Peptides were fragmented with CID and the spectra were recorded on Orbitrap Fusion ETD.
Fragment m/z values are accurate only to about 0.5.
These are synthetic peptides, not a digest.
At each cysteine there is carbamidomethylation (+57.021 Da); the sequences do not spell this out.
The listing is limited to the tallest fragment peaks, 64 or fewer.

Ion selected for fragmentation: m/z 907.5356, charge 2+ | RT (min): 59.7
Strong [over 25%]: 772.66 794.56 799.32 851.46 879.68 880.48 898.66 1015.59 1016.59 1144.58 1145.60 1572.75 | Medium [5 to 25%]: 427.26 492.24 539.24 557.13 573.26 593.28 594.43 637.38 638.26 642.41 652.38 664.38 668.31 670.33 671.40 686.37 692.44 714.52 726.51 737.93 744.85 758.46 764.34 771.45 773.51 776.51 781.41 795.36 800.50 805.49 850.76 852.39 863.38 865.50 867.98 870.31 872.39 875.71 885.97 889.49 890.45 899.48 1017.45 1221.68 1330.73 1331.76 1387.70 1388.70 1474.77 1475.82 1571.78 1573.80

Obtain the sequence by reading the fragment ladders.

For precursor m/z 907.5356 and charge 2+: neutral mass 1813.057 Da.

y series, reading in from the C-terminus, initial value water plus a proton (19.018):
y? 492.24: +473.22 = a gap, left open
y? 593.28: +101.04 = T
y? 692.44: +99.16 = V
y? 805.49: +113.05 = L/I
y? 1015.59: +210.10 = a gap, perhaps L/I + P
y? 1144.58: +128.99 = E
y? 1330.73: +186.15 = W
y? 1387.70: +56.97 = G
y? 1474.77: +87.07 = S
Step from the last y ion to MH+: 339.29 = a gap, left open

b ladder as read from the N-terminus, with a proton (1.007) as the base:
b? 427.26: +426.25 = a gap, left open
b? 670.33: +243.07 = a gap, perhaps D + K/Q, or E + N, or G + W, or R + S
b? 799.32: +128.99 = E
b? 1221.68: +422.36 = a gap, left open

Sequence with mass gaps: [339.29]SGWE[210.10]LVT[473.22]. Each L may be isoleucine.

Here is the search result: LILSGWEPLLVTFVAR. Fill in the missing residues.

339.29: LIL, 339.252 by calculation
210.10: PL, 210.137 by calculation
473.22: FVAR, 473.275 by calculation
The whole peptide comes to 1813.050 Da, against 1813.057 measured.

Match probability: 0.99
Labelled peaks: {"y9": 1015.59, "b7": 799.32, "y10": 1144.58, "y9 iso1": 1016.59, "y14^2+": 794.56, "y10 iso1": 1145.60, "parent-H2O^2+": 898.66, "y15^2+": 851.46, "y5": 593.28, "y12 iso1": 1388.70, "y12": 1387.70, "b6": 670.33, "y11": 1330.73, "a7": 771.45, "y13": 1474.77, "y6": 692.44, "b7 iso1": 800.50, "y11 iso1": 1331.76, "b6-H2O": 652.38, "b11": 1221.68, "y13 iso1": 1475.82, "b7-H2O": 781.41, "y5 iso1": 594.43, "y7": 805.49, "b4": 427.26, "a6": 642.41, "y10^2+": 573.26, "y4": 492.24, "y13^2+": 737.93, "b6 iso1": 671.40}